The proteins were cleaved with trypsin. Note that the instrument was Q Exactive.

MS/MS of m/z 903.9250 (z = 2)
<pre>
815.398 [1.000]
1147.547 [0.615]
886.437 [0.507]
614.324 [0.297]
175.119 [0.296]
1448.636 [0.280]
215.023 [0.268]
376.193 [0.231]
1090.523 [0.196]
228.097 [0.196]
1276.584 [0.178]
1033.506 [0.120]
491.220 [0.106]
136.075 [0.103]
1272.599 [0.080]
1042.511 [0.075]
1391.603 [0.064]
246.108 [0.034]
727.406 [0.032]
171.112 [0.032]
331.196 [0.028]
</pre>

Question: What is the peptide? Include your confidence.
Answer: STGLGDEGGFAPNLDSNR
Probability correct: 90%

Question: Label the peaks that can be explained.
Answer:
175.119 → y(1)+
376.193 → y(3)+
491.220 → y(4)+
815.398 → y(7)+
886.437 → y(8)+
1033.506 → y(9)+
1090.523 → y(10)+
1147.547 → y(11)+
1276.584 → y(12)+
1391.603 → y(13)+
1448.636 → y(14)+
246.108 → b(3)+
228.097 → b(3)-H2O+
171.112 → internal GL